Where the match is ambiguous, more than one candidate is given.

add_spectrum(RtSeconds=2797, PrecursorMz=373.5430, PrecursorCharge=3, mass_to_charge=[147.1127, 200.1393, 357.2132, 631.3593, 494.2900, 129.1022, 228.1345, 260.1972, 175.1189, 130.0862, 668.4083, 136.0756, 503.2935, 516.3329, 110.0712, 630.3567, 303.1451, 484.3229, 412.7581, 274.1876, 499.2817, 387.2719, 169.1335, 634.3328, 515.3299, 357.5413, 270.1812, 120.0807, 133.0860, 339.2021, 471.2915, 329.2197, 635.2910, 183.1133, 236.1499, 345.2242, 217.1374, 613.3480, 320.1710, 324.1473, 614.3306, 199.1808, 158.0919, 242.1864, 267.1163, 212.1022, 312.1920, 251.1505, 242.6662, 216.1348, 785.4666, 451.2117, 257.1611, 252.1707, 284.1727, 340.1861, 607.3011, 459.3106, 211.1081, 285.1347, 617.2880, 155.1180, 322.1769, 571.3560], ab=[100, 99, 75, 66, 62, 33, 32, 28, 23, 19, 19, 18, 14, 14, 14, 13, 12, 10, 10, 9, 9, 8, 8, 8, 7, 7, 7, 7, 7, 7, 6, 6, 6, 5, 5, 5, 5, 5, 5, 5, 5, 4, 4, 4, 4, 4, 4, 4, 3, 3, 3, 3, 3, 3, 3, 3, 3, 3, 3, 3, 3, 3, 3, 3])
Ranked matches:
* MYRPSPLVR (99%)
Calculated monoisotopic mass: 1117.6066 Da; Precursor error: +0.5 ppm; Share of listed intensity explained: 22%; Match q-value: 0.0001; Species: Dehalobacter restrictus; Precursor neutral mass: 1117.607 Da
Peak identities: 136.0756: imm. Y, 158.0919: y1-NH3, 175.1189: y1, 242.6662: y4++, 257.1611: y2-NH3, 267.1163: a2, 274.1876: y2, 387.2719: y3, 412.7581: y7++, 451.2117: b3, 484.3229: y4, 494.2900: y8++, 571.3560: y5, 607.3011: a5, 617.2880: b5-H2O, 635.2910: b5, 668.4083: y6

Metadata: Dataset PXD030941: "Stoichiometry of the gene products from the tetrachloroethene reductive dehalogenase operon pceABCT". Source species: Dehalobacter restrictus. The digest was prepared with trypsin. Measured on Orbitrap Exploris 480 (HCD).